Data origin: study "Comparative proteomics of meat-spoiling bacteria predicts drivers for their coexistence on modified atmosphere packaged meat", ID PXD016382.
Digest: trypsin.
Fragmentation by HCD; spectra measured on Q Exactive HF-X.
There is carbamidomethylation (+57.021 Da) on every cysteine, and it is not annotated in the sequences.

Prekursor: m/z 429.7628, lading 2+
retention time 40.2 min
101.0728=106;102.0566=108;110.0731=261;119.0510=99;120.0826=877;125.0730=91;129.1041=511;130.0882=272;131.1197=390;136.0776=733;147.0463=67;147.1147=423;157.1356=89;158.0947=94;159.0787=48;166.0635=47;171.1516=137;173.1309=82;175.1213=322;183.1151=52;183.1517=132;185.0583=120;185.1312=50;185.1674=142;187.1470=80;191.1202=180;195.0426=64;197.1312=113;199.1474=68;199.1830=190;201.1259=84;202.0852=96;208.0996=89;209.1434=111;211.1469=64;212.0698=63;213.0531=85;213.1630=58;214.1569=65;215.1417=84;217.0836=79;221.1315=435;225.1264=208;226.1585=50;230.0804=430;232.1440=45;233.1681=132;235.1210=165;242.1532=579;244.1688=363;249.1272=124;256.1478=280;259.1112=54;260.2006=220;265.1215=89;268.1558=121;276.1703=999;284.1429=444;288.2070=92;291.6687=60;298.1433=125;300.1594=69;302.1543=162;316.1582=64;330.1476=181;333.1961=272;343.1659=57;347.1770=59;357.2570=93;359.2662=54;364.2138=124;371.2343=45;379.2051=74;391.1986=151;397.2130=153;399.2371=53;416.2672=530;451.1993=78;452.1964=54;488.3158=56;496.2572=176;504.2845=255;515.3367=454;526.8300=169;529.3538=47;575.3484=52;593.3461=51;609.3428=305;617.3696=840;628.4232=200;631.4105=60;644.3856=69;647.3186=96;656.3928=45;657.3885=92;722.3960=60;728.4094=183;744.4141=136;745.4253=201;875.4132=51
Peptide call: IQIIDTR
Confidence: very high, 99%
Molecular formula: C37H67N11O12; Mass error: +16.3 ppm; Share of listed intensity explained: 23%; Bond coverage: 6 of 6; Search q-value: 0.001; Precursor neutral mass: 857.511 Da; Order not shown by the fragments: none
Fragment annotation: 101.0728: imm(Q), 158.0947: y1-NH3, 175.1213: y1, 214.1569: a2, 225.1264: b2-NH3, 242.1532: b2, 276.1703: y2, 364.2138: y6-H2O++, 391.1986: y3, 504.2845: y4, 617.3696: y5, 728.4094: y6-NH3, 745.4253: y6